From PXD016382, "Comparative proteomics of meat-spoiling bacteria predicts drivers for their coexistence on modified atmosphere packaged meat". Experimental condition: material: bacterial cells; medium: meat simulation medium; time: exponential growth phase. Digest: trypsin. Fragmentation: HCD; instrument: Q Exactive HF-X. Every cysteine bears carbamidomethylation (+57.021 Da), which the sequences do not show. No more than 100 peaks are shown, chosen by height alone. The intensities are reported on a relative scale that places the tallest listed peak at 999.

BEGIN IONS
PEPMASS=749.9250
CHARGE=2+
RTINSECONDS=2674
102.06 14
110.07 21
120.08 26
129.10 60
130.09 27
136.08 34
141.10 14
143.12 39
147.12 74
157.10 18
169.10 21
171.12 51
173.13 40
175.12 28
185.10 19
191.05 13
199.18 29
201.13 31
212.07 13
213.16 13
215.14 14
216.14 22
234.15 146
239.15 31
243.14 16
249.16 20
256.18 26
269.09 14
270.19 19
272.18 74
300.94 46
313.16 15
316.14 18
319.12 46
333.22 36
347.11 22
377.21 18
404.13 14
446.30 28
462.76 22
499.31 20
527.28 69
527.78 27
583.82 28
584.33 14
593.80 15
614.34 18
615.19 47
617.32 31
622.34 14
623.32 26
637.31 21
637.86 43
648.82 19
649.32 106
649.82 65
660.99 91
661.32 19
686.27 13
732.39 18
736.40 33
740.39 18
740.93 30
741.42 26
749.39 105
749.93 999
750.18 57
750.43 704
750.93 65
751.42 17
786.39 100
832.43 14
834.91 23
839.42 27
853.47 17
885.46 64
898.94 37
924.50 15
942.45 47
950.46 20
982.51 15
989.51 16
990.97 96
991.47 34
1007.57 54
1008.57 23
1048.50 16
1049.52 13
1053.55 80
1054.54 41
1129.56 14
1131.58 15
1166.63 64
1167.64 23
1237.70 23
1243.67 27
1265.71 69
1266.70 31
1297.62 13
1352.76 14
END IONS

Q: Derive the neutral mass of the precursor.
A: That works out to 1497.835 Da: (m/z − 1.00728) × 2.

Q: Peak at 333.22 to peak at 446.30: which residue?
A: Gap of 113.08 observed, consistent with residue mass 113.08 for leucine or isoleucine (L/I).

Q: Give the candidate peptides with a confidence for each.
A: VRPNGESLAELVSK
Certainty: very strong

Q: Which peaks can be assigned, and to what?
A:
mz,ion
749.93,precursor^2
750.43,precursor^2 13C
234.15,y2
1053.55,b10
147.12,y1
1265.71,b12
527.28,b10^2
750.93,precursor^2 13C2
1166.63,b11
129.10,y1-18
1054.54,b10 13C
333.22,y3
1266.70,b12 13C
239.15,b2-17
446.30,y4
583.82,b11^2
130.09,y1-17
1243.67,y12
527.78,b10^2 13C
741.42,precursor-17^2
256.18,b2
1237.70,a12
1167.64,b11 13C
216.14,y2-18
462.76,b9^2
853.47,b8
751.42,precursor^2 13C3
924.50,b9
102.06,E immonium
584.33,b11^2 13C
622.34,y12^2